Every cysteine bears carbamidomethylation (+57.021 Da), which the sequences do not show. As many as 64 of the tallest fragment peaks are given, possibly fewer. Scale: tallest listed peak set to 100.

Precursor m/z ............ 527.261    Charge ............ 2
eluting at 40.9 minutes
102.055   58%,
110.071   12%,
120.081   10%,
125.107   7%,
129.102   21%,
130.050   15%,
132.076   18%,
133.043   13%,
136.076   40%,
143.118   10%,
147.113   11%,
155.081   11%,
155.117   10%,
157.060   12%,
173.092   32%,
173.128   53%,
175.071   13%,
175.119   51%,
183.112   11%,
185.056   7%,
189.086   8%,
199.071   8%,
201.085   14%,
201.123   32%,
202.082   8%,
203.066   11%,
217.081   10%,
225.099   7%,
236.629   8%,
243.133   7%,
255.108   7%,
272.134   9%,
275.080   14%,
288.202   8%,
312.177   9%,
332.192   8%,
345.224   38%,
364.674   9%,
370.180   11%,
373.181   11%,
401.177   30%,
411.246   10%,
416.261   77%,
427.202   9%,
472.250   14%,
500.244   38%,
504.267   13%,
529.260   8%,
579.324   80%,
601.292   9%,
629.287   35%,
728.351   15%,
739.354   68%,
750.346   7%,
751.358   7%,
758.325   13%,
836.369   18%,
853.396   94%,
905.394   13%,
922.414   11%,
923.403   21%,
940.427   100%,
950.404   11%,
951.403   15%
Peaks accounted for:
175.119 y1 +R
288.202 y2 +L
345.224 y3 +G
416.261 y4 +A
579.324 y5 +Y
739.354 y6 +C
370.180 y6++
853.396 y7 +N
427.202 y7++
940.427 y8 +S
201.123 b2 +LS
836.369 y7-NH3
922.414 y8-H2O
923.403 y8-NH3
183.112 b2-H2O
173.128 a2
202.082 internal SN
275.080 internal NC
133.043 Imm-C(cam)
136.076 Imm-Y
Interpretation: LSNCYAGLR
Probability: 0.99
Molecular formula: C44H72N14O14S
Theoretical neutral mass: 1052.5073 Da
Protein match: TOG domain-containing protein (AXG93_1860s1130, A0A176VEH6)
Taxon: Marchantia polymorpha
Measured neutral mass: 1052.507 Da
Stretches of unproven order: none

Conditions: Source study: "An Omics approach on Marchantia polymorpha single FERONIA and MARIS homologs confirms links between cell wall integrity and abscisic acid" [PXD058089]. The origin of the sample is Marchantia polymorpha. Conditions of this sample: run type: fraction series; material: thallus with rhizoids; pooled conditions: Tak-1, Tak-2, Mpfer-1, Mpmri-1; extract: strong cation exchange fractionation; fraction: SCX fraction 7. Digestion protease: trypsin. Acquisition details: instrument Q Exactive Plus, fragmentation HCD.